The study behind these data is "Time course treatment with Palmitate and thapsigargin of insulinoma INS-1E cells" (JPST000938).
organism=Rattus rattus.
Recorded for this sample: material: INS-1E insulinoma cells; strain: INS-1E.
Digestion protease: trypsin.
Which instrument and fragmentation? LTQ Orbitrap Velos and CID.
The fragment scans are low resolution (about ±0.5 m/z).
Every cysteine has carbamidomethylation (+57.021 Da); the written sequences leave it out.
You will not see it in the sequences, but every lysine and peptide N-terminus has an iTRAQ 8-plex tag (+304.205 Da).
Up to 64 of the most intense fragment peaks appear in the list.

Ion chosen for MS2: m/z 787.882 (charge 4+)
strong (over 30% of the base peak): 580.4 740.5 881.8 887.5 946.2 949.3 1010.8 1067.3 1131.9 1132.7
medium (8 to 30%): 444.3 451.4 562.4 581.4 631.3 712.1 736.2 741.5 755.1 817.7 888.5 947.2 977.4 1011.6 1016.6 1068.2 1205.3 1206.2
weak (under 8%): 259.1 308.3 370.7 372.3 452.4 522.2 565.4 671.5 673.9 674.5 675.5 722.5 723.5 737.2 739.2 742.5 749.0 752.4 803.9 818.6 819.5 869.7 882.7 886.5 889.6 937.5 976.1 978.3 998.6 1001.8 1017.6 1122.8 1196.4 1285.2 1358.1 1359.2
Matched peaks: y4^2 at 444.3, y1 at 451.4, y1+i at 452.4, y2-H2O at 562.4, y2 at 580.4, y2+i at 581.4, b8^2 at 671.5, y3-H2O at 722.5, y3-NH3 at 723.5, b9^2 at 736.2, y3 at 740.5, y3+i at 741.5, b10^2 at 817.7, b11^2 at 881.8, y4 at 887.5, y4+i at 888.5, b12^2 at 946.2, y5-H2O at 998.6, b13^2 at 1010.8, y5 at 1016.6, y5+i at 1017.6, b14^2 at 1067.3, b15^2 at 1131.9, b16^2 at 1205.3, b17^2 at 1285.2
Best candidate: CQLLQQHEEYQEELEFCEK
Confidence: confident, 99%
Modifications: only the fixed ones
Chemical formula: C122[13C]14H210N34[15N]2O45S2
Calculated monoisotopic mass: 3147.5103 Da
Matched intensity: 68%
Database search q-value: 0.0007
Source protein: Hsp70-binding protein 1 (Hspbp1, Q6IMX7)
Residues: 323-341